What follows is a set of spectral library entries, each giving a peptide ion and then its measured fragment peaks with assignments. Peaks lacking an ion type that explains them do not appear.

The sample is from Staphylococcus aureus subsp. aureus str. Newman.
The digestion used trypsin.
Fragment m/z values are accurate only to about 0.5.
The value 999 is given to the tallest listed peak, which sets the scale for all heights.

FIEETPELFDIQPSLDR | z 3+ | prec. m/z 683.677
1462.8=58 b12
1444.8=24 b12-H2O
1316.8=24 b11-H2O
1221.6=293 b10
1203.7=33 y10
1106.7=132 b9
1090.6=40 y9
959.6=223 b8
943.5=85 y8
846.5=113 b7
765.9=90 y13^2+
715.4=562 y6
667.7=226 b11^2+
620.3=265 b5
587.4=999 y5
403.3=30 y3
294.2=31 y5^2+
233.2=23 a2
Estimated confidence: 99%

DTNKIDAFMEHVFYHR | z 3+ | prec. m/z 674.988
1166.6=63 b10 isotope
1165.6=98 b10
1037.7=14 b9 isotope
1036.6=45 b9
988.6=36 y7 isotope
987.6=61 y7
925.3=176 b15^2+
859.5=95 y6 isotope
858.6=223 y6
847.1=292 y13^2+
783.1=999 y12^2+
774.0=136 y12-H2O^2+
726.5=702 y11^2+
722.5=151 y5 isotope
721.4=368 y5
701.6=190 b12^2+
652.0=373 b11^2+
637.0=743 y15^3+
623.4=189 y4 isotope
622.3=750 y4
603.2=268 y14^3+
572.4=136 b5
565.2=123 y13^3+
559.7=103 y8^2+
554.4=55 b5-H2O
494.5=57 y7^2+
476.3=29 y3 isotope
475.3=118 y3
459.2=39 b4
441.3=60 b4-H2O
429.8=281 y6^2+
312.2=38 y2
Estimated confidence: 99%

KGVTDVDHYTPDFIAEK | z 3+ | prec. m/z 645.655
1335.6=11 y11
1116.7=26 b10
1083.6=190 y9
921.6=128 y8 isotope
920.5=443 y8
904.2=999 y16^2+
895.2=493 b16^2+
853.6=146 b8 isotope
852.6=292 b8
830.8=165 b15^2+
820.5=206 y7 isotope
819.5=717 y7
717.7=189 y12^2+
715.4=154 b7
709.1=199 y12-H2O^2+
705.4=181 y6-NH3
611.0=251 y10^2+
607.4=165 y5
558.8=338 b10^2+
549.9=402 b10-H2O^2+
508.3=214 b9^2+
426.8=319 b8^2+
410.4=89 y7^2+
347.3=49 y3
285.3=45 b3
Estimated confidence: 99%

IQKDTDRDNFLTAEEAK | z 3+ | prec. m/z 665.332
1023.6=12 y9 isotope
1022.7=26 y9
889.2=199 b15^2+
877.2=999 y15^2+
868.2=135 y15-H2O^2+
813.1=348 y14^2+
762.6=27 y7 isotope
761.4=58 y7
759.8=21 b13^2+
755.5=112 y13^2+
705.1=25 y12^2+
647.5=134 y11^2+
627.8=89 y16^3+
622.0=219 y16-H2O^3+ or y16-NH3^3+
585.0=92 y15^3+
547.3=29 y5
242.1=28 b2
Estimated confidence: 99%